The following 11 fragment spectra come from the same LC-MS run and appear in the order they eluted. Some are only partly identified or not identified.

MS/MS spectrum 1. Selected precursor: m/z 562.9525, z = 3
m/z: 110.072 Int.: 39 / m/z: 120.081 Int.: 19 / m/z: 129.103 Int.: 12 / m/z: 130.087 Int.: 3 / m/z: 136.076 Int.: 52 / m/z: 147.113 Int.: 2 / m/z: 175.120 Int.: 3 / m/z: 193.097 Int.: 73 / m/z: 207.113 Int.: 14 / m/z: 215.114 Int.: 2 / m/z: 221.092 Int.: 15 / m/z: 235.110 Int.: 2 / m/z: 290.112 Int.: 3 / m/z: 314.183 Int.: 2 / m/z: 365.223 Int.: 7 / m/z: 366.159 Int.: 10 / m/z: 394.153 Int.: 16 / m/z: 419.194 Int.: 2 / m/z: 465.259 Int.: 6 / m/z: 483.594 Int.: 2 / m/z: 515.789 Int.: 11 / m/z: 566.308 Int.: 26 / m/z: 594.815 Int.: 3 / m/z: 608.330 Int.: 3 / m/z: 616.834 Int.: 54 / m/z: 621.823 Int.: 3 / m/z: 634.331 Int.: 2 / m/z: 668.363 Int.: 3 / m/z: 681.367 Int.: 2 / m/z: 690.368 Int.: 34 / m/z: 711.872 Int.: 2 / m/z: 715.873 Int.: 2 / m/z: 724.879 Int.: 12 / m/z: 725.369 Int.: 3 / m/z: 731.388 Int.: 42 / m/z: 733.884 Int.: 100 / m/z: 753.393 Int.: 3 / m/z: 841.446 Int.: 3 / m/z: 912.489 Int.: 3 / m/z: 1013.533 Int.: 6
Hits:
#1 GYSFTTTAERE[Carbamidomethyl]IVR, possible
#2 GYSFTTTAE[Carbamidomethyl]REIVR, unlikely
Precursor neutral mass: 1685.836 Da
Peak annotations (best match): 120.081: imm(F); 136.076: imm(Y); 175.120: y1; 193.097: a2; 221.092: b2; 290.112: b3-H2O; 365.223: y5++; 465.259: y7++; 515.789: y8++; 566.308: y9++; 616.834: y10++; 681.367: y11-H2O++; 690.368: y11++; 724.879: y12-H2O++; 725.369: y12-NH3++; 733.884: y12++; 841.446: y6-NH3; 912.489: y7-NH3; 1013.533: y8-NH3

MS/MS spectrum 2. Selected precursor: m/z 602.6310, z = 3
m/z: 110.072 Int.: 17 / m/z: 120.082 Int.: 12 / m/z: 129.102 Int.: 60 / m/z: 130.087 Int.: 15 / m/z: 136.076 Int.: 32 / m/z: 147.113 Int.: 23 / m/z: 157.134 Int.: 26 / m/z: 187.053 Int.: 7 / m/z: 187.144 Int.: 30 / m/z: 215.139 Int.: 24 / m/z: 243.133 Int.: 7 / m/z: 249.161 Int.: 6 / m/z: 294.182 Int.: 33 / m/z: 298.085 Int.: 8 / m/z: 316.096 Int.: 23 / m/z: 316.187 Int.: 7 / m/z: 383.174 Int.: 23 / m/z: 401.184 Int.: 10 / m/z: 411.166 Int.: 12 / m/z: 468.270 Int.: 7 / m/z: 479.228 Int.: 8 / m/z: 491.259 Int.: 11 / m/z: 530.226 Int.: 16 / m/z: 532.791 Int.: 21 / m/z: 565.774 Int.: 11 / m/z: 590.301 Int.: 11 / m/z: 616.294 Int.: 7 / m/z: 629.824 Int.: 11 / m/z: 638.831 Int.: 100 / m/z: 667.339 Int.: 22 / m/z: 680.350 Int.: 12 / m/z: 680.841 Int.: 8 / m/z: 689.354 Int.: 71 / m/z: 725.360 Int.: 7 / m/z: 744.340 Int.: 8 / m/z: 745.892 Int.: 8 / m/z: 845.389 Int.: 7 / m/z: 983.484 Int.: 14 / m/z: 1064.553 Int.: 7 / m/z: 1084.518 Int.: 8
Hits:
#1 C[Pyro-carbamidomethyl]ATITPDEKRVEEFK, likely
Precursor neutral mass: 1804.871 Da
Peak annotations: 120.082: imm(F); 129.102: y1-H2O; 130.087: y1-NH3; 147.113: y1; 187.053: a2; 187.144: int. TI-CO; 215.139: int. TI; 294.182: y2; 298.085: b3-H2O; 316.096: b3; 316.187: int. TIT; 411.166: b4-H2O; 468.270: y7++; 530.226: b5; 532.791: y8++; 590.301: y9++; 629.824: y10-H2O++; 638.831: y10++; 680.350: y11-H2O++; 680.841: y11-NH3++; 689.354: y11++; 745.892: y12++

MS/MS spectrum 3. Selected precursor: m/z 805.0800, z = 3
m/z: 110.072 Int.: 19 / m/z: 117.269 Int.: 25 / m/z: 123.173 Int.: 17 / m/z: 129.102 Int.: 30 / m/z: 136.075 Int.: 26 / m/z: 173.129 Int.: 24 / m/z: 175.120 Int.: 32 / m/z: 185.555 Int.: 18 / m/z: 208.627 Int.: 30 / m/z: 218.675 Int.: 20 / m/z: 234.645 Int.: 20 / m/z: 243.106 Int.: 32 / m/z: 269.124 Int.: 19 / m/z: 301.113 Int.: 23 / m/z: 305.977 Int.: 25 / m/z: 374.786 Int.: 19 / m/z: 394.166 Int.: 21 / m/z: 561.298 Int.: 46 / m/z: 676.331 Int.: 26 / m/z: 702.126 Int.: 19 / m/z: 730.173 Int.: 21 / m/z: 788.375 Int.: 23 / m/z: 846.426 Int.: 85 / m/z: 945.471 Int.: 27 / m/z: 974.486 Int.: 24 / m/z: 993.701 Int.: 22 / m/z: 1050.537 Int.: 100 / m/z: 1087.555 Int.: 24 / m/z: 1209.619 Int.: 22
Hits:
#1 QGGAPLAGTNKETTIQGLDGLSER, probable
PTMs: none
Cleavages seen: 9 of 23
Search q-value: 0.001
Precursor neutral mass: 2412.218 Da
Stretches of unproven order: Q1-G3, P5-L6, A7-T14, G17-L18, G20-E23
Peak annotations: 175.120: y1; 243.106: b3; 394.166: b5-NH3; 561.298: y5; 676.331: y6; 846.426: y8; 945.471: y18++; 974.486: y9; 1050.537: y20++; 1087.555: y10

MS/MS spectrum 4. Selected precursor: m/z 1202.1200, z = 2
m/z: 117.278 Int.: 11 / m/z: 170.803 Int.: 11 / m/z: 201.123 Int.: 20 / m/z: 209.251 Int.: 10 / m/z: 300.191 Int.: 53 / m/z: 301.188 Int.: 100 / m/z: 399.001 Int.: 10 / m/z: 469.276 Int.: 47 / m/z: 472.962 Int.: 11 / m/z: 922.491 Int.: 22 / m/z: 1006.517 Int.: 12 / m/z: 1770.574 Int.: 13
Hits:
#1 SIVVANYEESIKM[Oxidation]PINEPAPGK as its M+1 isotope, possible
Precursor neutral mass: 2402.225 Da (M+1 peak)
Peak annotations: 201.123: b2; 300.191: b3; 301.188: y3; 469.276: y5; 922.491: y9

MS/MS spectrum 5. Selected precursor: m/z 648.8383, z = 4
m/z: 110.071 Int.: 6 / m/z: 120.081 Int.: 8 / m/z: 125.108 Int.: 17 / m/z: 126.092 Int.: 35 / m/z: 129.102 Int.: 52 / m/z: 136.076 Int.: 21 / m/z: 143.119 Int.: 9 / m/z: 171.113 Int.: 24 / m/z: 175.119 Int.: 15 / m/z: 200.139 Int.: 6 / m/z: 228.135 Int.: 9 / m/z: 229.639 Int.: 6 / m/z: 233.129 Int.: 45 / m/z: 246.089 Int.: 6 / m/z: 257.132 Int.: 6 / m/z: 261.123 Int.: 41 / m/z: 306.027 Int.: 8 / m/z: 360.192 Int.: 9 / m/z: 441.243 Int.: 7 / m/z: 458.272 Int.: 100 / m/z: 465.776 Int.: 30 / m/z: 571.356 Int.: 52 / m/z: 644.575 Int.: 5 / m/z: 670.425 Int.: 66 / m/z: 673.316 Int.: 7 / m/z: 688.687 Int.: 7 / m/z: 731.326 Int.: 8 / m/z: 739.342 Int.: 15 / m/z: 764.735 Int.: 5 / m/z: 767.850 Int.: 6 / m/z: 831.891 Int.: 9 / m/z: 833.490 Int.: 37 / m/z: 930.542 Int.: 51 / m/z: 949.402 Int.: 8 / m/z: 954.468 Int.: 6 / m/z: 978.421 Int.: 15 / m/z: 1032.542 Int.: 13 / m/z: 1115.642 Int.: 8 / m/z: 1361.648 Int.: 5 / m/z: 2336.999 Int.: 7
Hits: unknown
Precursor neutral mass: 2591.324 Da

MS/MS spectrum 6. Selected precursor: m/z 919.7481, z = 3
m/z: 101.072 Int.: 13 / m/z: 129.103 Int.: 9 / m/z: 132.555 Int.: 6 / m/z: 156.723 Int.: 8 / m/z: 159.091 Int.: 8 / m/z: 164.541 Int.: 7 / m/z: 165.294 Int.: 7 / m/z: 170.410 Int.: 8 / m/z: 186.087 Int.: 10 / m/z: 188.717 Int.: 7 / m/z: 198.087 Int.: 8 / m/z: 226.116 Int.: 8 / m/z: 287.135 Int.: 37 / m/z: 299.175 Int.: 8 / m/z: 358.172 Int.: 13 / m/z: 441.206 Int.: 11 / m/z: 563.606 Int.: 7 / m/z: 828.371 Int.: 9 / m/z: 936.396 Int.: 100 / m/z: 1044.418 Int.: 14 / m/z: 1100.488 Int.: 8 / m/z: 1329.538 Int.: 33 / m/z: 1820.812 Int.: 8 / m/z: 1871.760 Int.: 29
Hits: not identified
Precursor neutral mass: 2756.222 Da

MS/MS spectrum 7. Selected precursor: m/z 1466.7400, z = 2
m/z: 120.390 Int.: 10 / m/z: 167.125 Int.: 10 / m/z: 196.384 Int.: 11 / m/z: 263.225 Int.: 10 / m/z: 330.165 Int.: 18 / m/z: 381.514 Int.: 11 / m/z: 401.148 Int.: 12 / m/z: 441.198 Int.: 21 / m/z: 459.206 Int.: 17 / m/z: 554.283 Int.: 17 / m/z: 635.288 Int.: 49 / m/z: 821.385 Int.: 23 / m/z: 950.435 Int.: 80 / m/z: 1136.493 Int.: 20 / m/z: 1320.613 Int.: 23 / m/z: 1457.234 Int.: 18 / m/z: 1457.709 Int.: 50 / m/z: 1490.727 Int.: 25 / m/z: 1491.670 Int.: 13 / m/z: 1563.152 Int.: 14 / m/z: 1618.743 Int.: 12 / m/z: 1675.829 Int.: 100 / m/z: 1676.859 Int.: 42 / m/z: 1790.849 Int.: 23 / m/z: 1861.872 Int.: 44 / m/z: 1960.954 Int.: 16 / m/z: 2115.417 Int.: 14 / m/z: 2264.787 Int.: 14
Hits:
#1 ELSEIAQSIVAN[Deamidated]GKGILAADESVGTMGNR as its M+1 isotope, probable
PTMs: deamidation on N12
Cleavages seen: 12 of 28
Precursor neutral mass: 2931.465 Da (M+1 peak)
Stretches of unproven order: E1-S3, I5-I9, G13-K14, G15-I16, L17-A18, A19-D20, S22-V23, G24-R29
Peak annotations: 330.165: b3; 441.198: b4-H2O; 459.206: b4; 554.283: b5-H2O; 635.288: y6; 821.385: y8; 950.435: y9; 1136.493: y11; 1320.613: y13; 1457.234: precursor-H2O++; 1457.709: precursor-NH3++; 1490.727: y15; 1675.829: y17; 1790.849: y18; 1861.872: y19; 1960.954: y20

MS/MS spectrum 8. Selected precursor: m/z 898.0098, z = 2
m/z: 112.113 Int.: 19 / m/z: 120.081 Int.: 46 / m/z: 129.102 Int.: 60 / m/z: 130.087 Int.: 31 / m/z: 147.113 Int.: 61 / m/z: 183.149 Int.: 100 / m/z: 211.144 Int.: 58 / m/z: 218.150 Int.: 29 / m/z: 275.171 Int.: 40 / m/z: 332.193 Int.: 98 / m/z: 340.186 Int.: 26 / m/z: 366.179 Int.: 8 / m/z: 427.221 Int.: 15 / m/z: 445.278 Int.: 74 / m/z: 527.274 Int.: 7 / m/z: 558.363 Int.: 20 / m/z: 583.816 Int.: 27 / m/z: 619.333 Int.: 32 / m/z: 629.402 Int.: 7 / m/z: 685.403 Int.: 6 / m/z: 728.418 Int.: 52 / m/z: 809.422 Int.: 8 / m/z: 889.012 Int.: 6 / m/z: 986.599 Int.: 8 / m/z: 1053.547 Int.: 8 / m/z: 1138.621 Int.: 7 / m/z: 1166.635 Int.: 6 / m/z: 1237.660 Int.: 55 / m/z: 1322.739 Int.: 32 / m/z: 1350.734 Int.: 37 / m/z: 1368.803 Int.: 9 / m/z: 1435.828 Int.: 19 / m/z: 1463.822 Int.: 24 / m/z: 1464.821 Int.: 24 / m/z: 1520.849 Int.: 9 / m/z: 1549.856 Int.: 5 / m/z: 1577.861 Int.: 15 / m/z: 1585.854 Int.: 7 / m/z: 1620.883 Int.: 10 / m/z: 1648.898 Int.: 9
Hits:
#1 [Delta:H(2)C(2)]-ALESPERPFLAILGGAK, likely
Precursor neutral mass: 1794.005 Da
Peak annotations: 120.081: imm(F); 129.102: y1-H2O; 130.087: y1-NH3; 147.113: y1; 183.149: a2; 211.144: b2; 218.150: y2; 275.171: y3; 332.193: y4; 340.186: b3; 427.221: b4; 445.278: y5; 527.274: b9++; 558.363: y6; 583.816: b10++; 619.333: b11++; 629.402: y7; 728.418: y14++; 809.422: b7; 889.012: precursor-H2O++; 986.599: y10; 1053.547: b9; 1138.621: a10; 1166.635: b10; 1237.660: b11; 1322.739: a12; 1350.734: b12; 1368.803: y13; 1435.828: a13; 1463.822: b13; 1464.821: b13 iso1; 1520.849: b14; 1577.861: b15; 1648.898: b16

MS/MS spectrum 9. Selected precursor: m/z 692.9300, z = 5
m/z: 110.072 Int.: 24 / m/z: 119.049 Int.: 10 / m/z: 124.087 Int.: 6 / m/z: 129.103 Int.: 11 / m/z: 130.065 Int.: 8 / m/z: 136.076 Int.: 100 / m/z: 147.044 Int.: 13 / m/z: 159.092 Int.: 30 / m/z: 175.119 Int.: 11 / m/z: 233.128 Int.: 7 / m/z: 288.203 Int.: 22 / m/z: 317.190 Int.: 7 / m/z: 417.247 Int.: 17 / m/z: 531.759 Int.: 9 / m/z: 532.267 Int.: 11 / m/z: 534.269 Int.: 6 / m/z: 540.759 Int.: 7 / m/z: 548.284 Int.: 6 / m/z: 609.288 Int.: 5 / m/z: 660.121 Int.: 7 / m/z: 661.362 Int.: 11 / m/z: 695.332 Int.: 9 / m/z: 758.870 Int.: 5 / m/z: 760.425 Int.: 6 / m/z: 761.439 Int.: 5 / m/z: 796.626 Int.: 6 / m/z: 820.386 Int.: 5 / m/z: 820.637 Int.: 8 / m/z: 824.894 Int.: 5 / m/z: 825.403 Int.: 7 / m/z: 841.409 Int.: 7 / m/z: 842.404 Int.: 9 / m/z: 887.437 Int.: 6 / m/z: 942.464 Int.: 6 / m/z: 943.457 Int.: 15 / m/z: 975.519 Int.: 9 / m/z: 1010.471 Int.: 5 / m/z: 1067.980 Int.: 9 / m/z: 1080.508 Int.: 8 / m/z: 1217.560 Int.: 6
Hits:
#1 YPIEHGIVTNW[Oxidation]DDMEKIWHHTFYN[Deamidated]ELR, probable
#2 YPIEHGIVTNWDDM[Oxidation]EKIWHHTFYN[Deamidated]ELR, unlikely
PTMs: oxidation on W11 and deamidation on N24
Cleavages seen: 13 of 26
Precursor neutral mass: 3459.614 Da
Stretches of unproven order: Y1-W11, D13-M14, E15-K16, I17-W18
Peak annotations (best match): 110.072: imm(H); 136.076: imm(Y); 159.092: imm(W); 175.119: y1; 233.128: a2; 288.203: y2; 417.247: y3; 531.759: y8-H2O++; 532.267: y4; 534.269: int. PIEHG; 540.759: y8++; 609.288: y9++; 695.332: y5; 758.870: y11++; 842.404: y6; 887.437: y13++; 943.457: y7; 1010.471: y15++; 1067.980: y16++; 1080.508: y8; 1217.560: y9

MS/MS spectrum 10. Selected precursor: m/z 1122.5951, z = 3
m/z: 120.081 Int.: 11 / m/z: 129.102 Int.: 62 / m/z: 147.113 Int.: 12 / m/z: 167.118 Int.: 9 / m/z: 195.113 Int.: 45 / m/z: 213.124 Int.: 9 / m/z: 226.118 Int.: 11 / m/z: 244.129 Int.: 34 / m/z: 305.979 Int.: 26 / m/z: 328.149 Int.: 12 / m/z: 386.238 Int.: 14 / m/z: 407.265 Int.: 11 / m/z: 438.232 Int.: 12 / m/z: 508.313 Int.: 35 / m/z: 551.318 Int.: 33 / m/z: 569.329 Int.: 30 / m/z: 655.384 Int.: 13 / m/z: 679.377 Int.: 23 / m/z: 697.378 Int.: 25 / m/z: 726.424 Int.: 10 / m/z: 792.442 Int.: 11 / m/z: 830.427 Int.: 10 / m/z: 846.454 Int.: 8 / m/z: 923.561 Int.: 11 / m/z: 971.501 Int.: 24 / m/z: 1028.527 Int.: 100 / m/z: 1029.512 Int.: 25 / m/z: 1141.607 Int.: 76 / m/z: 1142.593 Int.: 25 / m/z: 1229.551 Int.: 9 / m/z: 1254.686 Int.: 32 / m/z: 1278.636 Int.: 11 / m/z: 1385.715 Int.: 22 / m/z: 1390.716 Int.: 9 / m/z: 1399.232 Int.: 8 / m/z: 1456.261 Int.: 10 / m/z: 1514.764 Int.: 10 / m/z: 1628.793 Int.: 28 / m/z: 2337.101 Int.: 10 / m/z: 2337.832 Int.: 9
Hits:
#1 [Acetyl]-VADKIQLINNMLDKVNEMIIGGGMAFTFLK, probable
PTMs: acetylation on the N-terminus
Cleavages seen: 18 of 29
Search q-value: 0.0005
Precursor neutral mass: 3364.763 Da
Stretches of unproven order: V1-A2, K4-I5, N9-V15, G22-M24, F28-L29
Peak annotations: 120.081: imm(F); 129.102: y1-H2O; 147.113: y1; 195.113: b2-H2O; 213.124: b2; 244.129: int. DK; 328.149: b3; 407.265: y3; 438.232: b4-H2O; 508.313: y4; 551.318: b5-H2O; 569.329: b5; 655.384: y5; 679.377: b6-H2O; 697.378: b6; 726.424: y6; 923.561: b8; 971.501: y9; 1028.527: y10; 1141.607: y11; 1254.686: y12; 1278.636: y23++; 1385.715: y13; 1390.716: y25-NH3++; 1399.232: y25++; 1514.764: y14; 1628.793: y15

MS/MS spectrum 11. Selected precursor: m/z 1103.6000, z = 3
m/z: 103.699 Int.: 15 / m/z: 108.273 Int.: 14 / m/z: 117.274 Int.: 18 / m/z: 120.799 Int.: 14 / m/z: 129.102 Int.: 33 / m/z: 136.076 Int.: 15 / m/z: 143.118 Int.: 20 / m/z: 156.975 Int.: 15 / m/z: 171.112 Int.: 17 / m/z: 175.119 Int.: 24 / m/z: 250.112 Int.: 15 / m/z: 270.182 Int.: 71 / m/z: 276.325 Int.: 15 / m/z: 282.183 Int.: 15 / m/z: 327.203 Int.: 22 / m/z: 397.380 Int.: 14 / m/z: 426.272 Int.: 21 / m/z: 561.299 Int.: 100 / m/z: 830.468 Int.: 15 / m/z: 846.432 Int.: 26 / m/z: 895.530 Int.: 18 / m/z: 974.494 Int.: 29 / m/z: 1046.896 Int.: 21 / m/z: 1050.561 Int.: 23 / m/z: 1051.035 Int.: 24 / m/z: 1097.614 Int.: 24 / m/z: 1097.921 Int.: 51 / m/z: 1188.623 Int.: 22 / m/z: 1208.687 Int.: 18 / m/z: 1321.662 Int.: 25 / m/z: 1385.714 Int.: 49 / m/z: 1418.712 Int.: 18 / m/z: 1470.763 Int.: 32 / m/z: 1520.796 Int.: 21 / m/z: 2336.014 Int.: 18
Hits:
#1 GIVVGIKLDQGGAPLAGTN[Deamidated]KETTIQGLDGLSER, likely
Precursor neutral mass: 3307.778 Da
Peak annotations: 143.118: a2; 171.112: b2; 175.119: y1; 270.182: b3; 282.183: int. APL; 426.272: b5; 561.299: y5; 846.432: y8; 974.494: y9; 1046.896: y31+++; 1051.035: y20++; 1097.921: precursor-NH3+++; 1188.623: y11; 1208.687: b13; 1321.662: y26++; 1385.714: y27++; 1418.712: y13; 1470.763: y29++

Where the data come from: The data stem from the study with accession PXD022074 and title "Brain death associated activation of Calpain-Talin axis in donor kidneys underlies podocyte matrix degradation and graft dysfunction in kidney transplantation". The material is from Homo sapiens. Sample conditions: run type: fraction series; material: kidney cortex biopsy, pooled; fraction: gel slice 15. Protease: trypsin. These spectra were measured on Q Exactive HF.